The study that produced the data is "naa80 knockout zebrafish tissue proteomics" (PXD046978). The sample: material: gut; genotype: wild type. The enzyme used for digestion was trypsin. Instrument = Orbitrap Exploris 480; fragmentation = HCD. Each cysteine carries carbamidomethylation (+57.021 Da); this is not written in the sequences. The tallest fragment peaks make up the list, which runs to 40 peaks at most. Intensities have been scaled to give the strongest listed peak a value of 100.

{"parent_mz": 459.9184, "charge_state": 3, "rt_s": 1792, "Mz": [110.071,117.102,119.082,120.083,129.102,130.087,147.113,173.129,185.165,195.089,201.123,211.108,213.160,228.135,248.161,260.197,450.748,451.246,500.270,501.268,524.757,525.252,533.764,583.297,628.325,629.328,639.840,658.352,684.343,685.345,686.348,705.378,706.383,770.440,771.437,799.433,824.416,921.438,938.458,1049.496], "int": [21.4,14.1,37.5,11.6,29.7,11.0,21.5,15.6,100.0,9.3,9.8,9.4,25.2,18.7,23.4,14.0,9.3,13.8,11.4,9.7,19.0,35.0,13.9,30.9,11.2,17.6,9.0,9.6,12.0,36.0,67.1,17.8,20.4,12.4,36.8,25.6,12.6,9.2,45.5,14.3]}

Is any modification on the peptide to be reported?
No.

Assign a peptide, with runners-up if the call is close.
1. VIVQNGDKFETK | almost certain

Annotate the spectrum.
147.113: y1+
248.161: y2+
824.416: y7+
938.458: y8+
533.764: y9++
583.297: y10++
639.840: y11++
213.160: b2+
129.102: y1-H2O+
130.087: y1-NH3+
921.438: y8-NH3+
1049.496: y9-NH3+
524.757: y9-H2O++
525.252: y9-NH3++
185.165: a2+
228.135: int. VQ
120.083: imm F